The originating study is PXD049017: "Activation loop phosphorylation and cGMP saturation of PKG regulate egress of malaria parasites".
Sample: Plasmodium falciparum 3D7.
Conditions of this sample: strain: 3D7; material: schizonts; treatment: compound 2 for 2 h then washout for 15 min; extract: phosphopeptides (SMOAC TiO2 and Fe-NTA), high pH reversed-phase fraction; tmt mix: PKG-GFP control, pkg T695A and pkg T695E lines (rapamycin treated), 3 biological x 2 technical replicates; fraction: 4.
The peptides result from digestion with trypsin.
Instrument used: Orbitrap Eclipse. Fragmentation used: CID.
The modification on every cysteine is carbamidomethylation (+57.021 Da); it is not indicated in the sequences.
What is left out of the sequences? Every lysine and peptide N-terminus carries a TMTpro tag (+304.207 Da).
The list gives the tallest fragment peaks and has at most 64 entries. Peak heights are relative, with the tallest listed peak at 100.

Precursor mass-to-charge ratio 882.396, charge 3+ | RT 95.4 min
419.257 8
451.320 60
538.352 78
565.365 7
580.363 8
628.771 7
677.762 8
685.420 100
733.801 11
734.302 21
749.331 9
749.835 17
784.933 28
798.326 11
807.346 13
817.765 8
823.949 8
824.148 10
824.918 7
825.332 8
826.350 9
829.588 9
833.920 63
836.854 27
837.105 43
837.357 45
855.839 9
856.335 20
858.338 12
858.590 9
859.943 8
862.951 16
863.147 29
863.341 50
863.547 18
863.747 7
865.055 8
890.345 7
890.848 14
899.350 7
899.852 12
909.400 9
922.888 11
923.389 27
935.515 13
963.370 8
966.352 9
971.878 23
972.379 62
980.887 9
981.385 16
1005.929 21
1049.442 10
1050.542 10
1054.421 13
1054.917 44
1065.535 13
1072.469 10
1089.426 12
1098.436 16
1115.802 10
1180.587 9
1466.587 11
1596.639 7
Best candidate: NSNECYS(ph)GGIEDSYFSK
Confidence: 0.70
Alternatives: NSNECY(ph)SGGIEDSYFSK, probability 0.25
Same sequence; the site is what is uncertain.
From protein: Ubiquitin-like protein, putative (PF3D7_0922100, Q8I2T2); Taxon: Plasmodium falciparum; Neutral mass: 2644.166 Da
Peak assignments for the first candidate:
- 451.320: y1
- 538.352: y2
- 685.420: y3
- 935.515: y5
- 1050.542: y6
- 419.257: b1
- 909.400: b5
- 1072.469: b6
- 1466.587: b10